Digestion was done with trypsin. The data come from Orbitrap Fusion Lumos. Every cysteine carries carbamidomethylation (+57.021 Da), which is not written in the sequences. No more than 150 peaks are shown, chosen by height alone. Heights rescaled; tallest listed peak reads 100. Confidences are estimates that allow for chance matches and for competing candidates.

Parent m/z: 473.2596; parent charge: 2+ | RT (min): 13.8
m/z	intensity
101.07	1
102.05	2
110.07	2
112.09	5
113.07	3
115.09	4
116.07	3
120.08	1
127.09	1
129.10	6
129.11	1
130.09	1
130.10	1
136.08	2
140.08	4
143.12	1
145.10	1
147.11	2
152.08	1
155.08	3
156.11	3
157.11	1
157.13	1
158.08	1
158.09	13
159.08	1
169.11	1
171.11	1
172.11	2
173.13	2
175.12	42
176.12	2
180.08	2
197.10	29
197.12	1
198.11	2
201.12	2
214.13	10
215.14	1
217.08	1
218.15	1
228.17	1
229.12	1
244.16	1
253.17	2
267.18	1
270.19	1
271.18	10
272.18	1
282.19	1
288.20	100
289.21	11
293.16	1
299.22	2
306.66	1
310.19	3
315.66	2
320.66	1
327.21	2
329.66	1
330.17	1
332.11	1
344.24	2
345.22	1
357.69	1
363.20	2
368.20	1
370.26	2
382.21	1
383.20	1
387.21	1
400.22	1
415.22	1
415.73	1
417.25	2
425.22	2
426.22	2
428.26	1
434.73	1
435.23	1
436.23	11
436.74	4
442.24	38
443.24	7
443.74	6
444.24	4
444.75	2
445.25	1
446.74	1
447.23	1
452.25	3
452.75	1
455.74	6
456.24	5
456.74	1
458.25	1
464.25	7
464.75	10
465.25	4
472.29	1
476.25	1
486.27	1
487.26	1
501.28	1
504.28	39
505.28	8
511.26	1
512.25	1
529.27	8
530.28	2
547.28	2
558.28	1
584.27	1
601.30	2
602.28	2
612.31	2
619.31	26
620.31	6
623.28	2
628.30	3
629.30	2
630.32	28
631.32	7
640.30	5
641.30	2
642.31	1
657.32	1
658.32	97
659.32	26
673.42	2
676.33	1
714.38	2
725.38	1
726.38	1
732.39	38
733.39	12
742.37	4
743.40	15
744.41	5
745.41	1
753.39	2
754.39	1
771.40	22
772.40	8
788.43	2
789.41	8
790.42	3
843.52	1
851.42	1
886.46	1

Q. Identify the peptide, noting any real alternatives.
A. GRLDSELR
Match confidence: 0.99

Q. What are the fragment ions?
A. 102.05 imm(E), 112.09 imm(R-NH3), 129.11 imm(R), 157.11 y1-H2O, 158.09 y1-NH3, 175.12 y1, 176.12 y1 M+1, 197.10 b2-NH3, 198.11 b2-NH3 M+1, 201.12 int. LD-CO, 214.13 b2, 215.14 b2 M+1, 217.08 int. SE, 229.12 int. LD, 270.19 y2-H2O, 271.18 y2-NH3, 272.18 y2-NH3 M+1, 288.20 y2, 289.21 y2 M+1, 299.22 a3, 310.19 b3-NH3, 320.66 b6-H2O^2, 327.21 b3, 329.66 b6^2, 330.17 int. SEL, 357.69 y6-H2O^2, 400.22 y3-NH3, 417.25 y3, 425.22 b4-NH3, 436.23 y7-NH3^2, 436.74 y7-NH3^2 M+1, 442.24 b4, 443.24 b4 M+1, 444.75 y7^2, 445.25 y7^2 M+1, 464.25 parent-H2O^2, 464.75 parent-NH3^2, 465.25 parent-NH3^2 M+1, 486.27 y4-H2O, 501.28 a5, 504.28 y4, 505.28 y4 M+1, 511.26 b5-H2O, 529.27 b5, 530.28 b5 M+1, 601.30 y5-H2O, 602.28 y5-NH3, 619.31 y5, 620.31 y5 M+1, 630.32 a6, 631.32 a6 M+1, 640.30 b6-H2O, 641.30 b6-H2O M+1, 642.31 b6-H2O M+2, 658.32 b6, 659.32 b6 M+1, 714.38 y6-H2O, 732.39 y6, 733.39 y6 M+1, 743.40 a7, 744.41 a7 M+1, 745.41 a7 M+2, 753.39 b7-H2O, 754.39 b7-H2O M+1, 771.40 b7, 772.40 b7 M+1